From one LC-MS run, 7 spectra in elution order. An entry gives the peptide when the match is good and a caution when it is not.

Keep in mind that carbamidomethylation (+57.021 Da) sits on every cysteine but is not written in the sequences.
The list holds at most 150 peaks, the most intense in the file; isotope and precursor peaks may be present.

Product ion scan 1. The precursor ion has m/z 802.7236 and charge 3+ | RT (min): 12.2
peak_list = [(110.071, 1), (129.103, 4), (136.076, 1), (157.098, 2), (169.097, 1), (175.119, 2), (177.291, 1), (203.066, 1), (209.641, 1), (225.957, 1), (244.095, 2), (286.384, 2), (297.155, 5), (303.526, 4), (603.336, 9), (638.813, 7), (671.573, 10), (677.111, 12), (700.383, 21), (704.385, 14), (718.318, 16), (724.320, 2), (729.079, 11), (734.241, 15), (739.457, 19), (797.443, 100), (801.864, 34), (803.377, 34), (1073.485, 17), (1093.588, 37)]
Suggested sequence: GVSGGGGGAAAEAQDQPAQPPPPPHR
Estimated probability: 60%
Other contenders: another sequence or form [40%]
What each peak is: imm. H 110.071; a2 129.103; b2 157.098; int PA 169.097; y1 175.119; int QD 244.095; int QPA 297.155; y5 603.336; y6 700.383; y7 797.443; y10 1093.588

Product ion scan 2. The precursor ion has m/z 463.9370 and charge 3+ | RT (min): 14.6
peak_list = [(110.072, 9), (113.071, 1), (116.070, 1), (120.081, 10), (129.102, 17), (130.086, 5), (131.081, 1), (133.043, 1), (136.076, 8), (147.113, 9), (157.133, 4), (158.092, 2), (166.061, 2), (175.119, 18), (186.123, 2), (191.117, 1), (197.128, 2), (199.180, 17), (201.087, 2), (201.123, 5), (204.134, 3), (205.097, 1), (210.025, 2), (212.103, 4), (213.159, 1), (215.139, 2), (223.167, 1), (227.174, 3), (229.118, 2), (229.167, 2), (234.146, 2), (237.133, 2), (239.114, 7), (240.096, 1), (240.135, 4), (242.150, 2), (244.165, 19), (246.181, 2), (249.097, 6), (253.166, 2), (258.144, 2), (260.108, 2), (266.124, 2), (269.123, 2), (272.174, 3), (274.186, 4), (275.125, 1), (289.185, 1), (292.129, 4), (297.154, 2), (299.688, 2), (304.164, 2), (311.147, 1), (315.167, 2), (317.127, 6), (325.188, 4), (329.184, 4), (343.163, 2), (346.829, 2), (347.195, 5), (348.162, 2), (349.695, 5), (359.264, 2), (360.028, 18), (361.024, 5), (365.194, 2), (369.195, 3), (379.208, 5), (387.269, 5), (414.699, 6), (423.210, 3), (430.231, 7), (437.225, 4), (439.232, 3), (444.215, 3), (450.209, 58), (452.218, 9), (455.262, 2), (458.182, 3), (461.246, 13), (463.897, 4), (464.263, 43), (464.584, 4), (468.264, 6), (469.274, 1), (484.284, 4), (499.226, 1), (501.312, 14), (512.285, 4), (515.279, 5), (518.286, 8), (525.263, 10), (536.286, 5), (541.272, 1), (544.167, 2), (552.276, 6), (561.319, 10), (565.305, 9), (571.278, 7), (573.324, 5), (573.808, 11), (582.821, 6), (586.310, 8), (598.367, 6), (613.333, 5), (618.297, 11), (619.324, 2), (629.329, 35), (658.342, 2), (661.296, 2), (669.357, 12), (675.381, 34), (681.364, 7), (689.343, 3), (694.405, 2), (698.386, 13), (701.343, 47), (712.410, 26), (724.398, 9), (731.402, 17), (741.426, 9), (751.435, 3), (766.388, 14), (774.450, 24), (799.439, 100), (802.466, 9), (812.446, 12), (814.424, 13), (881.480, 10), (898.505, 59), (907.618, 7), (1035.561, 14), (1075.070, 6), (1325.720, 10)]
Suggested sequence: ILQHVSGGPNIVR
Estimated probability: 99%
Theoretical neutral mass: 1388.7888 Da | Share of listed intensity explained: 30% | From protein: non-specific serine/threonine protein kinase (CHLRE_12g549800v5, A0A2K3D697) | Location: 100-112 | Species: Chlamydomonas reinhardtii
What each peak is: imm. H 110.072; y1-17 158.092; y1 175.119; a2 199.180; int GGP 212.103; b2 227.174; int GPN 269.123; y2 274.186; y5^2 299.688; int PNI 325.188; int QHV 365.194; int LQH 379.208; y3 387.269; y4-17 484.284; y4 501.312; y10^2 518.286; y11-17^2 573.808; y5 598.367; y7 712.410; y8 799.439; y9-17 881.480; y9 898.505; y10 1035.561

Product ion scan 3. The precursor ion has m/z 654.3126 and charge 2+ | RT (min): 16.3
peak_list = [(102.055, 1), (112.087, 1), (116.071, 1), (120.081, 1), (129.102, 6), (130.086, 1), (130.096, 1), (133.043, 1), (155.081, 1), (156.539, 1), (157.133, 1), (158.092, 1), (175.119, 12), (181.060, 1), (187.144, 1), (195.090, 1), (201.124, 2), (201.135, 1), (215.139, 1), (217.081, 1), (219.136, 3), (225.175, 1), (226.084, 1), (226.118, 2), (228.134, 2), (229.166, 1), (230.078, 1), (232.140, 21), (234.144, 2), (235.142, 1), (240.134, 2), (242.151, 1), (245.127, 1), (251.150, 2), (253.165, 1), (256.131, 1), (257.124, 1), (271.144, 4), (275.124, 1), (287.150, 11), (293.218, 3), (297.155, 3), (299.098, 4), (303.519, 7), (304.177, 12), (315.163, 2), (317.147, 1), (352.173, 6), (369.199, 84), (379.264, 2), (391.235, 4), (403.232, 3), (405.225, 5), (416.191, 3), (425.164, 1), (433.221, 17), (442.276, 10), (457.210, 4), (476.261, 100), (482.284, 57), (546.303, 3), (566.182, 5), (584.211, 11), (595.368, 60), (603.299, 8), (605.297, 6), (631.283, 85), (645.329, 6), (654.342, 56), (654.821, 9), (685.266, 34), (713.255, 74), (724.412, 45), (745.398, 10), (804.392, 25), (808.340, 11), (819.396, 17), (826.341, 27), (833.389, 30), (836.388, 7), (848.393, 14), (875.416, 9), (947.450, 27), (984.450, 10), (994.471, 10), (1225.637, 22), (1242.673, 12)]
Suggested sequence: WTM[Oxidation]YDILGHR
Estimated probability: 80%
Other contenders: another sequence or form [20%]
What each peak is: imm. R-17 112.087; y1-17 158.092; y1 175.119; y3-17 352.173; y3 369.199; y4 482.284; y5 595.368; a5 685.266; b5 713.255; b6-18 808.340; b6 826.341

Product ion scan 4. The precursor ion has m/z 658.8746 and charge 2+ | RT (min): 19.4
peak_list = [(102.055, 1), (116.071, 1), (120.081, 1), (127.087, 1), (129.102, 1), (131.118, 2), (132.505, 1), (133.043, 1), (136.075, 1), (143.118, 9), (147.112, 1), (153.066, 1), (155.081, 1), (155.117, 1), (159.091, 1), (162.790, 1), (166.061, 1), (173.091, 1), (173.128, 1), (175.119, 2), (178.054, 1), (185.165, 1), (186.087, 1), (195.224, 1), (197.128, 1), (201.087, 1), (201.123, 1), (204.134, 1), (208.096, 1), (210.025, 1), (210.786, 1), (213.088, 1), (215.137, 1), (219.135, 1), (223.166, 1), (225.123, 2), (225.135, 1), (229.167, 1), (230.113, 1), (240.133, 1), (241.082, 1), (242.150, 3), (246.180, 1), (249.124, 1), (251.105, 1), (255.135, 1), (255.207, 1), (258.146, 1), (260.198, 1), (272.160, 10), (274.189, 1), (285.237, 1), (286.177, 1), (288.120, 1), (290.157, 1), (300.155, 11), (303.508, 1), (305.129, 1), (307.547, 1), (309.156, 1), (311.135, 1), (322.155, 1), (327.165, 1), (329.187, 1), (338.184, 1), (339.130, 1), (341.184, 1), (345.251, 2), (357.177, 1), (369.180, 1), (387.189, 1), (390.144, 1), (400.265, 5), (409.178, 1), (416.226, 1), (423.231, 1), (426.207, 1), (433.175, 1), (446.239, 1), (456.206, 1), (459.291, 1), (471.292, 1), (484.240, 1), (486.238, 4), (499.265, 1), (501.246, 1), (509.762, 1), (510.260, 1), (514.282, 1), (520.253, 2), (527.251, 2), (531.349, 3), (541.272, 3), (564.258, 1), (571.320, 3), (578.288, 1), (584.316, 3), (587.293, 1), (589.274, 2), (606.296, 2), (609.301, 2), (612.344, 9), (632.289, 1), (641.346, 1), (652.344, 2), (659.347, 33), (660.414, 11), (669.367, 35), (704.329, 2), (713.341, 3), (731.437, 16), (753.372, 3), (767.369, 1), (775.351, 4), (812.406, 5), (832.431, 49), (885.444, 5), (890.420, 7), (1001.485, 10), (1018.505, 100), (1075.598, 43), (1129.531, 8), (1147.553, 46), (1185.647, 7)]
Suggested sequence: IQGSTVAESVVVK
Estimated probability: 99%
Theoretical neutral mass: 1315.7347 Da | Share of listed intensity explained: 15% | From protein: CCT-theta (CHLRE_03g168450v5, A8IF08) | Location: 208-220 | Species: Chlamydomonas reinhardtii
What each peak is: imm. E 102.055; y1-18 129.102; y1 147.112; b2-17 225.123; b2 242.150; y2 246.180; y3 345.251; b4-17 369.180; y5 531.349; y7 731.437; y11 1075.598; y12-18 1185.647

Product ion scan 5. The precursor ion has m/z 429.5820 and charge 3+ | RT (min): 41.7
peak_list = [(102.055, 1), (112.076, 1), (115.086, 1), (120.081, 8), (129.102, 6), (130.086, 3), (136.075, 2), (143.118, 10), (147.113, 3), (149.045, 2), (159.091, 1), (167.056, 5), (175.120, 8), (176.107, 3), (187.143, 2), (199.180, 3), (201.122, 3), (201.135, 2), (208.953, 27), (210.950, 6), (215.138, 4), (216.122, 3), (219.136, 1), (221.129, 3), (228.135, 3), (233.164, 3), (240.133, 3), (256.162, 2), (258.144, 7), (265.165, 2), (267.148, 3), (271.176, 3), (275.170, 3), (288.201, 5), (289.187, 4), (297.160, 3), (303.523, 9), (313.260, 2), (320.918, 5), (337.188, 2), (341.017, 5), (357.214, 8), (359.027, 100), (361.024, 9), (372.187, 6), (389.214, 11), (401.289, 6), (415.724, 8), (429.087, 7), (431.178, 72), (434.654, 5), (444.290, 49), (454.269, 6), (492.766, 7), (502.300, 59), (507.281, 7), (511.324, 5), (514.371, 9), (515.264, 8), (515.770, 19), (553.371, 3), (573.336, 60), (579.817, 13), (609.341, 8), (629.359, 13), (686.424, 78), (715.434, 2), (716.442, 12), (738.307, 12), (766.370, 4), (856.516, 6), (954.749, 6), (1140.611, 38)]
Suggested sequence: TAIAVDTILNQK
Estimated probability: 99%
Theoretical neutral mass: 1285.7242 Da | Share of listed intensity explained: 20% | From protein: ATP synthase subunit alpha, chloroplastic (atpA, P26526) | Location: 177-188 | Species: Chlamydomonas reinhardtii
What each peak is: y1-18 129.102; y1-17 130.086; y1 147.113; y2-17 258.144; y2 275.170; b4 357.214; y3-17 372.187; y3 389.214; y9-17^2 492.766; y4 502.300; y6 716.442; b11 1140.611

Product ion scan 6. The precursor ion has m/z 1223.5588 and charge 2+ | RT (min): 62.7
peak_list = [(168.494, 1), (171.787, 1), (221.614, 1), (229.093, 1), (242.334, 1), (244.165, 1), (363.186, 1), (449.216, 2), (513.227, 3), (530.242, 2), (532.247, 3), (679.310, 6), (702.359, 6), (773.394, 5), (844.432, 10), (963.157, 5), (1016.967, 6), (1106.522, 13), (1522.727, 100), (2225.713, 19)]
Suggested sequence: TSLNNYCAPGYVFDAAGICQPK
Estimated probability: 90%
Theoretical neutral mass: 2445.1093 Da | Share of listed intensity explained: 80%
What each peak is: int NN 229.093; y2 244.165; b5-17 513.227; y4 532.247; int PGYVFD 679.310; y6 702.359; y7 773.394; y8 844.432; y10 1106.522; y14 1522.727

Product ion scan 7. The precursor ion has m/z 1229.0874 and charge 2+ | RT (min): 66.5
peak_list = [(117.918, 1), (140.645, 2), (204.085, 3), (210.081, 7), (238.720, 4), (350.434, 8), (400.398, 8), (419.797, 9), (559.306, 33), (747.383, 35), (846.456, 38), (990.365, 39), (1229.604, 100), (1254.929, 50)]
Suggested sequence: TAAELEADQSFYDAVVSTPSVEK
Estimated probability: 60%
Other contenders: another sequence or form [40%]
What each peak is: y5 559.306; y7 747.383; y8 846.456

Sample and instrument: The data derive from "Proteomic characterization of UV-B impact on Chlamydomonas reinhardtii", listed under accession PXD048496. Organism of origin: Chlamydomonas reinhardtii. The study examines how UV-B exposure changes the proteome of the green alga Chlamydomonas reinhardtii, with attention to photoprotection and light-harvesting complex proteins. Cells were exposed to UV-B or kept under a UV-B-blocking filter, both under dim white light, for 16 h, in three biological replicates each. Experimental condition: material: cells, membrane-enriched pellet; treatment: control (UV-B blocked); time: 16 h; medium: High Salt Medium. Enzyme used for proteolysis: trypsin. The instrument used was Q Exactive HF.